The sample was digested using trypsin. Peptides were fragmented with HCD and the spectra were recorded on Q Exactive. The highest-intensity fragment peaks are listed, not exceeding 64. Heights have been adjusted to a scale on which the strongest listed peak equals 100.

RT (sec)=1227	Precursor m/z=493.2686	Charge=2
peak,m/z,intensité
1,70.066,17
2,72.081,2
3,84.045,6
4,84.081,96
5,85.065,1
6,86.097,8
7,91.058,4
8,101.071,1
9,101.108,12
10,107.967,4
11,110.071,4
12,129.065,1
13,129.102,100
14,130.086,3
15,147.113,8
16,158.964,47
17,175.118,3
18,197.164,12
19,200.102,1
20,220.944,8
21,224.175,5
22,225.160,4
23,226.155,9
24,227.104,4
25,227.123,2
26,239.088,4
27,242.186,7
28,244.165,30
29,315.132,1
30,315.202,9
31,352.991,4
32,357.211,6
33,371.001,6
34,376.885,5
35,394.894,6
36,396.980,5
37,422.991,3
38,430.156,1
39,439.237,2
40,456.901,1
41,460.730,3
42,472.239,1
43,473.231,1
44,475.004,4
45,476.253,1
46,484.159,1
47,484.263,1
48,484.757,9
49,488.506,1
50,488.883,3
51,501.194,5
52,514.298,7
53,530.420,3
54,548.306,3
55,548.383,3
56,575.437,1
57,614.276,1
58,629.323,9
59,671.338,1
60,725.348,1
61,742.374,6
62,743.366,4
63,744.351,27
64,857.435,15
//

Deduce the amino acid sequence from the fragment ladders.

The precursor m/z of 493.2686 at charge 2+ translates to a neutral mass of 984.523 Da.

y series, read from the C-terminus, beginning at water plus a proton (19.018):
y1 147.113: +128.095 = K
y2 244.165: +97.052 = P
y3 315.202: +71.037 = A
y5 514.298: +199.096 = a gap, perhaps A + Q
y6 629.323: +115.025 = D
y7 744.351: +115.028 = tentatively D
y8 857.435: +113.084 = L/I
End of the y ladder to MH+: 128.09 = K

b ions read from the N-terminal end; the starting point is a proton (1.007):
b2 242.186: +241.179 = a gap, perhaps K + L/I
b3 357.211: +115.025 = tentatively D
b4 472.239: +115.028 = D
b6 671.338: +199.099 = a gap, perhaps A + Q
b7 742.374: +71.036 = A
Beyond the last b ion, up to the whole peptide (MH+, less water): 225.15 = a gap, perhaps K + P

Together the steps give KL[gap 115.025]D[gap 199.099]APK, with each open stretch written as its mass. L is written for L/I.

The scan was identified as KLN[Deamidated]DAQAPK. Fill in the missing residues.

115.025 Da is N[Deamidated], whose residues add up to 115.027.
199.099 Da is AQ, whose residues add up to 199.096.
Total: 984.524 Da calculated, 984.523 Da from the precursor.

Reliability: 99%
Ions assigned:
m/z 70.066: imm. P
m/z 84.045: imm. Q-NH3
m/z 84.081: imm. K-NH3
m/z 86.097: imm. L/I
m/z 101.071: imm. Q
m/z 101.108: a1
m/z 129.102: y1-H2O
m/z 130.086: y1-NH3
m/z 147.113: y1
m/z 224.175: b2-H2O
m/z 225.160: b2-NH3
m/z 226.155: y2-H2O
m/z 242.186: b2
m/z 244.165: y2
m/z 315.132: int(DAQ)
m/z 315.202: y3
m/z 357.211: b3
m/z 430.156: int(N[Deamidated]DAQ)
m/z 472.239: b4
m/z 484.263: precursor-H2O²⁺
m/z 484.757: precursor-NH3²⁺
m/z 514.298: y5
m/z 629.323: y6
m/z 671.338: b6
m/z 725.348: b7-NH3
m/z 742.374: b7
m/z 744.351: y7
m/z 857.435: y8